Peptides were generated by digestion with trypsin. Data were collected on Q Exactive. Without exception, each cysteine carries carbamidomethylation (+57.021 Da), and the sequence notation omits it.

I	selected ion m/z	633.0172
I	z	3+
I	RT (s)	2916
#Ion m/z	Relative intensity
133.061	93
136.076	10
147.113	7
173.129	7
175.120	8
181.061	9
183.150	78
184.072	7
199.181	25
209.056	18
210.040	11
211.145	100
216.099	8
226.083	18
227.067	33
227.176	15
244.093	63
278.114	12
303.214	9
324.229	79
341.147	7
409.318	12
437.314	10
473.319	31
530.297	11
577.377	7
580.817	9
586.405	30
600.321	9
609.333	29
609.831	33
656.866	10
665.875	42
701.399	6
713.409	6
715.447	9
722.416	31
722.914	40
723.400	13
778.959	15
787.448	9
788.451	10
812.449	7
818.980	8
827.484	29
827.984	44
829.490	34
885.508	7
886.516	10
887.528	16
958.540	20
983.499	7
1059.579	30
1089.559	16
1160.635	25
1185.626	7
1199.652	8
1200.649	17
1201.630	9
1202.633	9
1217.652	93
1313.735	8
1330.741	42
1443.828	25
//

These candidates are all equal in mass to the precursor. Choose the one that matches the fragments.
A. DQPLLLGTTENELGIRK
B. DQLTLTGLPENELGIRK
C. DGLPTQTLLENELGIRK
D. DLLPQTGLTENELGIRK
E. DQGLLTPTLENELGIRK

Option A.

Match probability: 99%
Assigned peaks:
* 147.113 = y1
* 303.214 = y2
* 473.319 = y4
* 586.405 = y5
* 715.447 = y6
* 829.490 = y7
* 958.540 = y8
* 1059.579 = y9
* 530.297 = y9++
* 1160.635 = y10
* 580.817 = y10++
* 1217.652 = y11
* 609.333 = y11++
* 1330.741 = y12
* 665.875 = y12++
* 1443.828 = y13
* 722.416 = y13++
* 778.959 = y14++
* 827.484 = y15++
* 244.093 = b2
* 341.147 = b3
* 1199.652 = y11-H2O
* 600.321 = y11-H2O++
* 656.866 = y12-H2O++
* 713.409 = y13-H2O++
* 818.980 = y15-NH3++
* 226.083 = b2-H2O
* 227.067 = b2-NH3
* 216.099 = a2
* 183.150 = internal PL-CO
* 199.181 = internal LL-CO
* 211.145 = internal PL
* 227.176 = internal LL
* 324.229 = internal PLL
* 437.314 = internal PLLL
* 609.831 = y11++ 13C
* 722.914 = y13++ 13C
* 827.984 = y15++ 13C